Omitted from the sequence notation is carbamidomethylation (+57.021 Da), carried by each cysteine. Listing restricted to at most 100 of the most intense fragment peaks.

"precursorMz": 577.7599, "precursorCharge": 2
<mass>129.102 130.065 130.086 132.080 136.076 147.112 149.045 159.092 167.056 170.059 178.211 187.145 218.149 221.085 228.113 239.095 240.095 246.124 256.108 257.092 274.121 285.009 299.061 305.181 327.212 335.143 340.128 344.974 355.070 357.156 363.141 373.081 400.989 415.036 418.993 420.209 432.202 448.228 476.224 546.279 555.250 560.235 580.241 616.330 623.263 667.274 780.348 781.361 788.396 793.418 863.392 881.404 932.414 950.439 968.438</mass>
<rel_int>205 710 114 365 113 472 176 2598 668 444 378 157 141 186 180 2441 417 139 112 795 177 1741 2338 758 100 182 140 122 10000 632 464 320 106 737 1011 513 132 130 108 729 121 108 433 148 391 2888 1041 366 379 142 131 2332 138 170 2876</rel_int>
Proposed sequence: WSTISCDSAK
Certainty: 99%
Mods: only the fixed ones | Molecular formula: C48H75N13O18S | Calculated monoisotopic mass: 1153.5074 Da | Precursor error: -1.8 ppm | Bonds covered: 9 of 9 | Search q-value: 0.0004 | Source protein: Uncharacterized protein LOC113496072 (LOC113496072, A0A7E5VRQ4) | Location: 286-295 | Order not fixed by the main ion series: none
Marked peaks: 129.102 = y1-H2O | 130.086 = y1-NH3 | 147.112 = y1 | 159.092 = immonium W | 218.149 = y2 | 246.124 = a2 | 256.108 = b2-H2O | 274.121 = b2 | 305.181 = y3 | 357.156 = b3-H2O | 420.209 = y4 | 432.202 = y8-H2O++ | 580.241 = y5 | 667.274 = y6 | 780.348 = y7 | 863.392 = y8-H2O | 881.404 = y8 | 950.439 = y9-H2O | 968.438 = y9

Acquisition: Species in the dataset: Spodoptera frugiperda and Trichoplusia ni. Sample conditions: strain: High Five; material: cells; extract: tryptic peptides, high pH reversed-phase prefractionated; method: MaxQuant Andromeda peak list, HCD FTMS. Cleaved with trypsin. Charge deconvolution was applied to those fragments whose charge was readable.